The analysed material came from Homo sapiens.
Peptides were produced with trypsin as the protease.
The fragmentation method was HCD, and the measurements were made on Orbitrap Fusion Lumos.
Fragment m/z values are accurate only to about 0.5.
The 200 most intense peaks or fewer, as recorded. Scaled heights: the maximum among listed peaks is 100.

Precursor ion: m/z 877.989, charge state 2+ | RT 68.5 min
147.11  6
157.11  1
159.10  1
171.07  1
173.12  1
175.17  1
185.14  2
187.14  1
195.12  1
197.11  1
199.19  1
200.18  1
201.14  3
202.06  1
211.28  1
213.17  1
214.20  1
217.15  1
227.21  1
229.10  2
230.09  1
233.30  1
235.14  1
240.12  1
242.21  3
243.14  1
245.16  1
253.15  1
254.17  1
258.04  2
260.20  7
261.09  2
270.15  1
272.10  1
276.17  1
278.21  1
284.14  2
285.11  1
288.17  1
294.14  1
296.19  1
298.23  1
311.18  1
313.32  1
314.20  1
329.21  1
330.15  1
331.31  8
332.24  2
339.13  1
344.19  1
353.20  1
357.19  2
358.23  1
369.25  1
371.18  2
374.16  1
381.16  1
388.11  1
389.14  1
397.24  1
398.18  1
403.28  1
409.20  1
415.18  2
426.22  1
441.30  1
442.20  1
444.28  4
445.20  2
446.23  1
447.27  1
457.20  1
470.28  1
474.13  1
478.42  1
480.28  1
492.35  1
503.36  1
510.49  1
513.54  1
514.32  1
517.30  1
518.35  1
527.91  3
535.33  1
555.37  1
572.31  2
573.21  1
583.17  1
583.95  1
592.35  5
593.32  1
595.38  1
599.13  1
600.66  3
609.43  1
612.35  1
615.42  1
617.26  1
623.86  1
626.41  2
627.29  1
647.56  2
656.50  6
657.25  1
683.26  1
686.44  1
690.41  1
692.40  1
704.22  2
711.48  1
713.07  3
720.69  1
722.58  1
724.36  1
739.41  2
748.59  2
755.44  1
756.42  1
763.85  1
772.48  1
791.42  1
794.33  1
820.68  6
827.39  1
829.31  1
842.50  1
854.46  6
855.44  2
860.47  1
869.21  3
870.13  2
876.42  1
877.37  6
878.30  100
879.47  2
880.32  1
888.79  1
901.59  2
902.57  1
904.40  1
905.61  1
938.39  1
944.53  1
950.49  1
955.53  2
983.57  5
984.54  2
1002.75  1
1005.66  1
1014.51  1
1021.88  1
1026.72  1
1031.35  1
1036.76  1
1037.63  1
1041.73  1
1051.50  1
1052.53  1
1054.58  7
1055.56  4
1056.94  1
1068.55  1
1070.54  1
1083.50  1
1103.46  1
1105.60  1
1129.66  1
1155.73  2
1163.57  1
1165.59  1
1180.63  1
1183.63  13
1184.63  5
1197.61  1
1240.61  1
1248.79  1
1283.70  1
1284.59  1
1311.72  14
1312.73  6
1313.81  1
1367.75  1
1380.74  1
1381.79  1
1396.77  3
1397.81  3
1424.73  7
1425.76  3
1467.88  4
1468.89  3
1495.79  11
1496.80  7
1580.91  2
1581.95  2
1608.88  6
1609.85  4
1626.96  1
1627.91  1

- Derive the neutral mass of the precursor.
  The calculation (m/z − 1.00728) × 2 returns 1753.963 Da.

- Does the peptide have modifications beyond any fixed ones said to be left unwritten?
  No modification to report.

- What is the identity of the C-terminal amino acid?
  Lysine (K).

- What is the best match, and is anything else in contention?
  1) DLQLRLDEAEQLALK	near certain

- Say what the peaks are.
  147.11: y1, 201.14: a2, 229.10: b2, 242.21: y2-H2O, 260.20: y2, 313.32: y3-H2O, 314.20: y3-NH3, 329.21: a3, 331.31: y3, 339.13: b3-H2O, 357.19: b3, 444.28: y4, 470.28: b4, 527.91: b9^2, 555.37: y5-NH3, 572.31: y5, 573.21: y5 iso1, 592.35: b10^2, 609.43: b5-NH3, 626.41: b5, 656.50: b11^2, 711.48: a6, 713.07: b12^2, 739.41: b6, 748.59: b13^2, 772.48: y7, 820.68: y14^2, 854.46: b7, 855.44: b7 iso1, 869.21: parent-H2O^2, 901.59: y8, 902.57: y8 iso1, 955.53: a8, 983.57: b8, 984.54: b8 iso1, 1054.58: b9, 1055.56: b9 iso1, 1129.66: y10, 1165.59: b10-H2O, 1183.63: b10, 1184.63: b10 iso1, 1283.70: a11, 1311.72: b11, 1312.73: b11 iso1, 1396.77: a12, 1424.73: b12, 1425.76: b12 iso1, 1495.79: b13, 1496.80: b13 iso1, 1580.91: a14, 1608.88: b14, 1609.85: b14 iso1